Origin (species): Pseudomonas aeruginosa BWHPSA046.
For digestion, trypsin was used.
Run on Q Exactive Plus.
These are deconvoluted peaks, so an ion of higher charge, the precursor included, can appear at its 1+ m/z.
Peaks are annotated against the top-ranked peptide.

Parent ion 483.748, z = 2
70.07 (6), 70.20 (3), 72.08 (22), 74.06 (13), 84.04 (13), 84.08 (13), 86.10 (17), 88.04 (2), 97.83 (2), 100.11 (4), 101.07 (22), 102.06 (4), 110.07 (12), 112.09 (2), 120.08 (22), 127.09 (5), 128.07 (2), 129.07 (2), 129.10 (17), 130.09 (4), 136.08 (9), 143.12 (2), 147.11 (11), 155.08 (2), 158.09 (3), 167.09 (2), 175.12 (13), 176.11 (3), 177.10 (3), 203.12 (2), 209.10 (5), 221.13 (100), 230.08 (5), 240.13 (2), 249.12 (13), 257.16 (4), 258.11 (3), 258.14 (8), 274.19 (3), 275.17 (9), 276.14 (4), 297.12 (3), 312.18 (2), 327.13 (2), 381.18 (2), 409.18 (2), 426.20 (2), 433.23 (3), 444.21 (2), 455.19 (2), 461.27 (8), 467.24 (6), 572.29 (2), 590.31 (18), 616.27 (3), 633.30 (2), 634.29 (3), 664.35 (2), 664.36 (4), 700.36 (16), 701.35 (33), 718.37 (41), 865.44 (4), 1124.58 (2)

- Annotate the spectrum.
  147.11	y1
275.17	y2
461.27	y4
590.31	y5
718.37	y6
865.44	y7
433.23	y7^2+
249.12	b2
129.10	y1-H2O
130.09	y1-NH3
257.16	y2-H2O
258.14	y2-NH3
700.36	y6-H2O
701.35	y6-NH3
74.06	a1
221.13	a2
258.11	internal QE
276.14	internal FQ
444.21	internal QESV
72.08	immonium V
84.04	immonium E-H2O
84.08	immonium K-NH3
101.07	immonium Q
102.06	immonium E
120.08	immonium F

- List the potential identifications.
  TFQESVQK
Confidence: 0.99